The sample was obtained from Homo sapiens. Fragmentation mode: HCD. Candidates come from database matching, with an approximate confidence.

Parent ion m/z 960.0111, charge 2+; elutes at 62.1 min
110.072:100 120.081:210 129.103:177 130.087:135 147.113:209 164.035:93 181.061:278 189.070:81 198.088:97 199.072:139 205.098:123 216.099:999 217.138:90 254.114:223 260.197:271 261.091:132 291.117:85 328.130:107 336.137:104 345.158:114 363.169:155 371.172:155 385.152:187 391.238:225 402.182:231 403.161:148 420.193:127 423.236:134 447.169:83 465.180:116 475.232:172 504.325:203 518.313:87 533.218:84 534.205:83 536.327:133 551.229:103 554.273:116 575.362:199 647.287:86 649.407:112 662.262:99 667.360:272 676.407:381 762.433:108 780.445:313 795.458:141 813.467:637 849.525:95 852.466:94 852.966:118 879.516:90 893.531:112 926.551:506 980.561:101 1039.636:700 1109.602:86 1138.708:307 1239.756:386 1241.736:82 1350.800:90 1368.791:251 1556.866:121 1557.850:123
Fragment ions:
147.113	y1
260.197	y2
391.238	y3
504.325	y4
575.362	y5
676.407	y6
813.467	y7
926.551	y8
1039.636	y9
1138.708	y10
1239.756	y11
1368.791	y12
1556.866	y14
852.466	y15 2+
216.099	b2
363.169	b3
420.193	b4
551.229	b5
129.103	y1-H2O
130.087	y1-NH3
795.458	y7-H2O
198.088	b2-H2O
199.072	b2-NH3
345.158	b3-H2O
402.182	b4-H2O
403.161	b4-NH3
533.218	b5-H2O
534.205	b5-NH3
662.262	b6-H2O
189.070	internal GM
205.098	internal FG
261.091	internal ME
336.137	internal FGM
423.236	internal LHTA
465.180	internal FGME
110.072	imm. H
120.081	imm. F
852.966	y15 2+ 13C
Proposed sequence: SQFGMETVILHTALMLK
Probability correct: 99%
Modified residues: none | Molecular formula: C86H143N21O24S2 | Share of listed intensity explained: 71% | Backbone bonds with an ion: 15 of 16